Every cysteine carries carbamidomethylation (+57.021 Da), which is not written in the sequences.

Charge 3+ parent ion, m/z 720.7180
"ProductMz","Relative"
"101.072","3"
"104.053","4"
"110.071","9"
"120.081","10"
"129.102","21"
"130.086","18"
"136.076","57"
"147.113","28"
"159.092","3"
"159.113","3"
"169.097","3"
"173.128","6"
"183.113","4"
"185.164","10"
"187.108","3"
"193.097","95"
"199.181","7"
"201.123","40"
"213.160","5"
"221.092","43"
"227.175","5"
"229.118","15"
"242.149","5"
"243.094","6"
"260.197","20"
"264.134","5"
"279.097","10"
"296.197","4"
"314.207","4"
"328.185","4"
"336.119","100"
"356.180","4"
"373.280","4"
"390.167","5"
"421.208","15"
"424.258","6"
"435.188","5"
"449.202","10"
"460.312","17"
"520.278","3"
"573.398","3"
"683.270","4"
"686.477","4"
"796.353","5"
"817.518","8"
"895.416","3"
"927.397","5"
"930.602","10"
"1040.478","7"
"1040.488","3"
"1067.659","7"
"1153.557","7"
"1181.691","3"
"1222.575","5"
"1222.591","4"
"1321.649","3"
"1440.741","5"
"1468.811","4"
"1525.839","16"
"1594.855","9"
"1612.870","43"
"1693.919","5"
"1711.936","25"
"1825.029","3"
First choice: GYDIVSGGTENHLMLISLIK (high)
Mods: none
Elemental formula: C96H158N24O30S
Monoisotopic mass: 2159.1296 Da
Mass error: +1.2 ppm
Matched intensity: 86%
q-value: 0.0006
Measured neutral mass: 2159.132 Da
Order not shown by the fragments: G1-Y2, G8-N11
Labelled peaks: {"147.11": "y1+", "260.20": "y2+", "373.28": "y3+", "460.31": "y4+", "573.40": "y5+", "686.48": "y6+", "817.52": "y7+", "930.60": "y8+", "1067.66": "y9+", "1468.81": "y13+", "1525.84": "y14+", "1612.87": "y15+", "1711.94": "y16+", "1825.03": "y17+", "221.09": "b2+", "336.12": "b3+", "449.20": "b4+", "129.10": "y1-H2O+", "130.09": "y1-NH3+", "1594.86": "y15-H2O+", "1693.92": "y16-H2O+", "193.10": "a2+", "421.21": "a4+", "159.11": "int VS-CO", "169.10": "int VS-H2O", "173.13": "int IS-CO", "183.11": "int IS-H2O", "185.16": "int IV-CO", "187.11": "int VS", "199.18": "int LI-CO", "201.12": "int IS", "213.16": "int IV", "227.18": "int LI", "229.12": "int DI", "279.10": "int YD", "296.20": "int LIS-H2O", "314.21": "int LIS", "328.19": "int DIV", "104.05": "imm(M)", "110.07": "imm(H)", "136.08": "imm(Y)"}

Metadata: Digestion of the proteins employed trypsin. Spectra from Q Exactive. Note that fragments of known charge are reported as if singly charged.